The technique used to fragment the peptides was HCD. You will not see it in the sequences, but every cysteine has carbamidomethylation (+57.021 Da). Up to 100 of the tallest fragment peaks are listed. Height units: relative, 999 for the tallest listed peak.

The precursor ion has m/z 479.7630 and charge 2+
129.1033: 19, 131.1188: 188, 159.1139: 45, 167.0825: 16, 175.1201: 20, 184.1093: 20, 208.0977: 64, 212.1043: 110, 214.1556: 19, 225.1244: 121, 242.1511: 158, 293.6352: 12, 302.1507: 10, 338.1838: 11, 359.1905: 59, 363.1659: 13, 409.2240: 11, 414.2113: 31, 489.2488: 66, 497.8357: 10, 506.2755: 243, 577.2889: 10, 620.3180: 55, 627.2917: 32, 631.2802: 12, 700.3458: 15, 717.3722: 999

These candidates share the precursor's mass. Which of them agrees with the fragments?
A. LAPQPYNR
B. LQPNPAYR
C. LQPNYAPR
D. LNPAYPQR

B, LQPNPAYR. Matched b and y ions stand at 1 for A, 8 for B, 6 for C and 1 for D.

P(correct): 99%
Labelled peaks:
- y6, 717.3722
- y4, 506.2755
- b2, 242.1511
- b2-NH3, 225.1244
- internal-PN, 212.1043
- y4-NH3, 489.2488
- y6 2+, 359.1905
- y5, 620.3180
- y1, 175.1201
- internal-PN-CO, 184.1093
- a2, 214.1556
- y6-NH3, 700.3458
- y2, 338.1838
- y3, 409.2240
- y5-NH3 2+, 302.1507